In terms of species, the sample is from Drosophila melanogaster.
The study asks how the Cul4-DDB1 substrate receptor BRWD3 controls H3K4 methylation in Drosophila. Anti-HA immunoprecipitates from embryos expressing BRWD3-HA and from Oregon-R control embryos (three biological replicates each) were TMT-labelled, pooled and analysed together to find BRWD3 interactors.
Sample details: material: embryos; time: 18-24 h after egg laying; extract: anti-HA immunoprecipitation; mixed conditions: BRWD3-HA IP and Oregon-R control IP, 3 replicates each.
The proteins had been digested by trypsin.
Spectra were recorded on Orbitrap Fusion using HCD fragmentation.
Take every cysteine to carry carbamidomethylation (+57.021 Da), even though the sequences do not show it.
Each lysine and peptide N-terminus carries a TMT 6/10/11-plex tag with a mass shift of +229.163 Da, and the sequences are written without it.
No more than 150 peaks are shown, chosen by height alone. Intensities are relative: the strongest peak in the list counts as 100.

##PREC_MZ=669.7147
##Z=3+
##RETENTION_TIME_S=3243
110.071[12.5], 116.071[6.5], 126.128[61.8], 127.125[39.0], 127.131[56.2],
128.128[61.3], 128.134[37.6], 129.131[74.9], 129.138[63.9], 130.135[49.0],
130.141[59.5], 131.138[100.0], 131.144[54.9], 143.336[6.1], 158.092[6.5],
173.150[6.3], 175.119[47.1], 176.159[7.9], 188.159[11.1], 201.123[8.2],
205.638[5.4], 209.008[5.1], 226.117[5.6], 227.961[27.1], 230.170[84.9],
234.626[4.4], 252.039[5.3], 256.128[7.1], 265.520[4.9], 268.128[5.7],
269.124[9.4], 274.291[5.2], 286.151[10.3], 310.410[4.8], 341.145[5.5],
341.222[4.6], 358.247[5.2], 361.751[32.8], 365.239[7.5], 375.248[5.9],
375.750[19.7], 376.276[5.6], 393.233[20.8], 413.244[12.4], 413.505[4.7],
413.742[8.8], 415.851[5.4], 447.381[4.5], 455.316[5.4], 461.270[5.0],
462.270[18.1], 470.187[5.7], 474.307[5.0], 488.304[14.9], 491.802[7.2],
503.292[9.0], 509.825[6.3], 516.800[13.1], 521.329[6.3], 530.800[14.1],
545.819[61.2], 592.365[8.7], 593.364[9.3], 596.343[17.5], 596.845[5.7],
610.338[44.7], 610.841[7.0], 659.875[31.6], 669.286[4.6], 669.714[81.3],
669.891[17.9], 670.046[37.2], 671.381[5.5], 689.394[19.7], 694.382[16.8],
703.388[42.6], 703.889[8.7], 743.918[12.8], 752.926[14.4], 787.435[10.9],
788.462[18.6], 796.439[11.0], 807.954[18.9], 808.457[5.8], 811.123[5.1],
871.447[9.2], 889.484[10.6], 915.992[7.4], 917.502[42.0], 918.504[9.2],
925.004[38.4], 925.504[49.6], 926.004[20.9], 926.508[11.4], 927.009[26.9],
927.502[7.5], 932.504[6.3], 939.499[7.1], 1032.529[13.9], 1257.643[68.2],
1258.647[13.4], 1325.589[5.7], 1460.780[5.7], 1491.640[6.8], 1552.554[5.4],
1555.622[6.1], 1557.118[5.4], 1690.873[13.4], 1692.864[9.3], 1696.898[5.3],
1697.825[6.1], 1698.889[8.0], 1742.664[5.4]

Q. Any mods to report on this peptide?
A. No, none to report.

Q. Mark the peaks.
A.
y1: 175.119
y4: 503.292
y6: 689.394
y7: 788.462
y8: 917.502
y9: 1032.529
y11: 1257.643
y12^2+: 807.954
b1: 393.233
b2^2+: 375.750
b4^2+: 488.304
b5^2+: 545.819
b6^2+: 610.338
b7^2+: 659.875
b8^2+: 703.388
b9^2+: 752.926
b10^2+: 796.439
y1-NH3: 158.092
y2-NH3: 286.151
y6-H2O: 671.381
b8-H2O^2+: 694.382
b9-H2O^2+: 743.918
b10-H2O^2+: 787.435
a1: 365.239
parent^3+: 669.714
internal SL: 201.123
internal PQ: 226.117
internal PQD: 341.145
internal KP: 455.316
internal PQDE: 470.187
intact tag: 230.170
tag reporter: 126.128
tag reporter: 127.125
tag reporter: 127.131
tag reporter: 128.128
tag reporter: 128.134
tag reporter: 129.131
tag reporter: 129.138
tag reporter: 130.135
tag reporter: 130.141
tag reporter: 131.138
tag reporter: 131.144
b6^2+ 13C: 610.841
parent^3+ 13C: 670.046
b8^2+ 13C: 703.889
y12^2+ 13C: 808.457
y8 13C: 918.504
y11 13C: 1258.647

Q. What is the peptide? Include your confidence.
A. YKPQDEVSVSLQR
Match confidence: near certain, 99%
Competing matches: none in contention

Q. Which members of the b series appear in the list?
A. b1, b2, b4, b5, b6, b7, b8, b9 and b10.

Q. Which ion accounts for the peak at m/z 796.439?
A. m/z 796.439: b10^2+, the first 10 residues (YKPQDEVSVS), charge 2+.